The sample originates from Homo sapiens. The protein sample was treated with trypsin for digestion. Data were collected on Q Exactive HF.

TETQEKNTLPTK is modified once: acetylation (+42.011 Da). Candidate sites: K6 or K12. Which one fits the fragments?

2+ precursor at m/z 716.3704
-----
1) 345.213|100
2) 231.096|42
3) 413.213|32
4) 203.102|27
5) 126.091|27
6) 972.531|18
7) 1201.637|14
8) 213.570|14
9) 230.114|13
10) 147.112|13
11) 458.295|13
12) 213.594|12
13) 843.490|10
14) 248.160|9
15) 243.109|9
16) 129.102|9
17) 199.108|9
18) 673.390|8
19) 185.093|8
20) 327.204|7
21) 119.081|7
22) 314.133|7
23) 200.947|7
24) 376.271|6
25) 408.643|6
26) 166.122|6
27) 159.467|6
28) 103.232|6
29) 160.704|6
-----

The peptide is TETQEK(ac)NTLPTK, with the modification on K6. Supporting ion data: y1+ at 147.112, y3+ at 345.213 and y4+ at 458.295. Fit: K6, not K12.

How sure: almost certain, 99%
Assigned peaks: immonium K(ac)-NH3 126.091; y1-H2O+ 129.102; y1+ 147.112; internal PT 199.108; a2+ 203.102; internal TQ 230.114; b2+ 231.096; y2+ 248.160; b3-H2O+ 314.133; y3-H2O+ 327.204; y3+ 345.213; y4+ 458.295; y6+ 673.390; y7+ 843.490; y8+ 972.531; y10+ 1201.637